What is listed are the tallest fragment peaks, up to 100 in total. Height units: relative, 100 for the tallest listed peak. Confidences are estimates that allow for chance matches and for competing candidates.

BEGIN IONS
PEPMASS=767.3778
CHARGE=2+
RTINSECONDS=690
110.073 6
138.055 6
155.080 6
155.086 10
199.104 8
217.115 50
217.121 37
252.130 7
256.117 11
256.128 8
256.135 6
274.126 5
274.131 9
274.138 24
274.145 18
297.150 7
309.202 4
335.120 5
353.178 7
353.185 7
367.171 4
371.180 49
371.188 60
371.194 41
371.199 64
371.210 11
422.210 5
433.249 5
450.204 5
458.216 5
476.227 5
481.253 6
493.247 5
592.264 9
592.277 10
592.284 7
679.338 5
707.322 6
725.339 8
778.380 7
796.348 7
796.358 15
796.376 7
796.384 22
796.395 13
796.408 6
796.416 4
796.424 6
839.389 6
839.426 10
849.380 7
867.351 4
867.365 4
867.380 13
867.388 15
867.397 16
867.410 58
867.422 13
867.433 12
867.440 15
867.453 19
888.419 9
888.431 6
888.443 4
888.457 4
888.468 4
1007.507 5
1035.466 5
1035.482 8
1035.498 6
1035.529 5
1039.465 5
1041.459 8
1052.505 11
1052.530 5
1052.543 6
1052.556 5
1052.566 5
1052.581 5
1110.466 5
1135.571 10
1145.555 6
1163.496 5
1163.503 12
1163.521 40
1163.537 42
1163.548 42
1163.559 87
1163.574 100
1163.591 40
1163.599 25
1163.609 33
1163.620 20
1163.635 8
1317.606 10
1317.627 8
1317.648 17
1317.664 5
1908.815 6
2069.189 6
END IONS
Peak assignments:
| m/z | ion |
|---|---|
| 217.121 | y2 |
| 274.138 | y3 |
| 371.194 | y4 |
| 725.339 | b8 |
| 796.376 | b9 |
| 867.410 | b10 |
| 1035.498 | b12 |
| 1163.559 | b13 |
| 1317.627 | b15 |
| 199.104 | y2-H2O |
| 256.128 | y3-H2O |
| 353.185 | y4-H2O |
| 707.322 | b8-H2O |
| 778.380 | b9-H2O |
| 1145.555 | b13-H2O |
| 839.426 | a10 |
| 1007.507 | a12 |
| 1135.571 | a13 |
| 252.130 | int PGP |
| 367.171 | int SHAA |
| 450.204 | int PAGSH |
| 110.073 | Imm-H |
First choice: FGAPAGSHAAPAQPGPT
Confidence: strong
Mods: none | Elemental formula: C68H100N20O21 | Calculated monoisotopic mass: 1532.7372 Da | Precursor mass error: +2.5 ppm | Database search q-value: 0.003 | Organism: Homo sapiens | Precursor neutral mass: 1532.741 Da | Residues the ladder does not order: F1-H8, P11-A12, P16-T17

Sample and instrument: Taxon: Homo sapiens. Conditions of this sample: run type: fraction series; strain: IHW09075; material: HLA-homozygous B lymphoblastoid cells; medium: RPMI with 15% fetal bovine serum and sodium pyruvate; extract: HLA-DQ-bound peptides (SPVL3 antibody affinity eluate); fraction: RP-HPLC fraction 16. The experiment did not involve protease digestion of the sample. Acquisition was done on TripleTOF 5600.